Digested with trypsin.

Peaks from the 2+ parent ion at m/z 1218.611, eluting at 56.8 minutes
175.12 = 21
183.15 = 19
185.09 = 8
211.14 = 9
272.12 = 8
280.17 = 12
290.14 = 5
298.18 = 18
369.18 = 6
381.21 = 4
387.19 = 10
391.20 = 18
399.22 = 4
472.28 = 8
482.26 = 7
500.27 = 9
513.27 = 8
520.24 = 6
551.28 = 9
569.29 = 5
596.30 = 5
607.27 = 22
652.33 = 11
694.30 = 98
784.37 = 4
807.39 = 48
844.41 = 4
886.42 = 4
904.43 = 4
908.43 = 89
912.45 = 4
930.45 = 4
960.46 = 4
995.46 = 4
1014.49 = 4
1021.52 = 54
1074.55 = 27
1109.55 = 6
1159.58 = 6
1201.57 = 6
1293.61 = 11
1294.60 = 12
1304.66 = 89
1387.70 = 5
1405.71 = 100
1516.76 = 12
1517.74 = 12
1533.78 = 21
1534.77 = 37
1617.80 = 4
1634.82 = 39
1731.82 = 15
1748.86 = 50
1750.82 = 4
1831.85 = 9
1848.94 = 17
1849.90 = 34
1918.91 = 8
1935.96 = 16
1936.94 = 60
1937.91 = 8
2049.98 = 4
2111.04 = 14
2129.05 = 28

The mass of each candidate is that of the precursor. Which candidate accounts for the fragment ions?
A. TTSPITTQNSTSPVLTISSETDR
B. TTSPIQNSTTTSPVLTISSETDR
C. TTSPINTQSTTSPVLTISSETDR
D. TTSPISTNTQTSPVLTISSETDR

D

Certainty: 99%
Fragment assignments: {"175.12": "y1+", "183.15": "int(PI-CO)", "185.09": "b2-H2O+", "211.14": "int(PI)", "272.12": "b3-H2O+", "280.17": "int(SPI-H2O)", "290.14": "y2+", "298.18": "int(SPI)", "369.18": "b4-H2O+", "387.19": "b4+", "391.20": "y3+", "399.22": "int(TSPI)", "472.28": "a5+", "482.26": "b5-H2O+", "500.27": "b5+", "513.27": "int(PISTN)", "520.24": "y4+", "569.29": "b6-H2O+", "607.27": "y5+", "694.30": "y6+", "807.39": "y7+", "886.42": "b9-NH3+", "908.43": "y8+", "960.46": "y18-NH3++", "1014.49": "b10-NH3+", "1021.52": "y9+", "1159.58": "y22-NH3++", "1201.57": "b12-H2O+", "1304.66": "y12+", "1387.70": "y13-H2O+", "1405.71": "y13+", "1516.76": "y14-NH3+", "1533.78": "y14+", "1617.80": "y15-NH3+", "1634.82": "y15+", "1731.82": "y16-NH3+", "1748.86": "y16+", "1849.90": "y17+", "1918.91": "y18-H2O+", "1936.94": "y18+", "2129.05": "b21-H2O+"}